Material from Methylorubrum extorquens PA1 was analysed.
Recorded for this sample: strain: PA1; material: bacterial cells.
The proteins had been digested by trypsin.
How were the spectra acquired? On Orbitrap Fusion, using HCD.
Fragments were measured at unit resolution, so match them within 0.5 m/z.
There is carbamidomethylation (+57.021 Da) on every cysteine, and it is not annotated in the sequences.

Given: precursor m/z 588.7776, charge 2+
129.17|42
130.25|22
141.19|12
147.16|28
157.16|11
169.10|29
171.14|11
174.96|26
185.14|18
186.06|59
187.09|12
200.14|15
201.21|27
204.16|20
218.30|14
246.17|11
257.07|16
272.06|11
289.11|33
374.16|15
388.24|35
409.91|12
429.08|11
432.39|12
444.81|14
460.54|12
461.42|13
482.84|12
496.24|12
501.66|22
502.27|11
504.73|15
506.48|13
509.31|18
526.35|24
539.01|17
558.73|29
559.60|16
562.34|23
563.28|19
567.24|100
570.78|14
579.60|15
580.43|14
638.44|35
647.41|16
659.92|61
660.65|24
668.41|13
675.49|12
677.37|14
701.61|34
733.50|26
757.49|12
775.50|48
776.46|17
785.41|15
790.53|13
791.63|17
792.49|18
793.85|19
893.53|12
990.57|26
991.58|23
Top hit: (+43.01)-MNIHEYQAK (strong)
Elemental formula: C50H77N15O16S
Monoisotopic mass: 1175.5393 Da
Precursor error: +1.1 ppm
Matched intensity: 29%
Cleavages seen: 6 of 8
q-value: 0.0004
Source protein: Succinate--CoA ligase [ADP-forming] subunit beta (sucC, A0A1S1P7B2)
Order not fixed by the main ion series: Y6-Q7, A8-K9
Fragment ions:
mz,ion
129.17,y1-H2O
147.16,y1 or a1
174.96,b1
200.14,y2-H2O
201.21,y2-NH3
218.30,y2
272.06,b2-NH3
289.11,b2
374.16,a3
388.24,y6 2+
444.81,y7 2+
509.31,y4
638.44,y5
668.41,b5
775.50,y6
776.46,y6 isotope